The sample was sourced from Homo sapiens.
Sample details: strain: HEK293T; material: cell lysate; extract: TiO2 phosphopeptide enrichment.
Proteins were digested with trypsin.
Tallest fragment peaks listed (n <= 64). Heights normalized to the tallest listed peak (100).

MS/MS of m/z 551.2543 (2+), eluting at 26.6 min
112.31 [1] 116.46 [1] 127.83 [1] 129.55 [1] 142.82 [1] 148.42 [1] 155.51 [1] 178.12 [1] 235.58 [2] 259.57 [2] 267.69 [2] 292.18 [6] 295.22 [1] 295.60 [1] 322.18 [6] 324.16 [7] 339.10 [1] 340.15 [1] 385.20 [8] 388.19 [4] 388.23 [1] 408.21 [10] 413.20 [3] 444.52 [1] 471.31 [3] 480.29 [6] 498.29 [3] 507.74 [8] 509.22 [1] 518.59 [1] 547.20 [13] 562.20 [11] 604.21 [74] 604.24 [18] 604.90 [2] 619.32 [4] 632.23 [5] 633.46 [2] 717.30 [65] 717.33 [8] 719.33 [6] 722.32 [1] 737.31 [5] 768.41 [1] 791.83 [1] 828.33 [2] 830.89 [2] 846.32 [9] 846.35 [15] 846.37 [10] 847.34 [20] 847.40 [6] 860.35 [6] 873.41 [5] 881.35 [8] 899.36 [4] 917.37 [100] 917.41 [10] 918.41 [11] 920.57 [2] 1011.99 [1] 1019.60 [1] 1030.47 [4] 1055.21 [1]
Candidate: ALAELGY(+79.97)ER - 0.99
Monoisotopic mass: 1100.4903 Da | Precursor error: +3.4 ppm | Share of listed intensity explained: 56% | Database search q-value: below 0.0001 | Protein match: Myb/SANT-like DNA-binding domain-containing protein 2 (MSANTD2, Q6P1R3) | Organism: Homo sapiens
Fragment assignments: y3 547.20, y4 604.21, y5 717.30, y6 846.35, y7 917.37, y8 1030.47, b4 385.20, b5 498.29, y6-H2O 828.33, y7-H2O 899.36, b5-H2O 480.29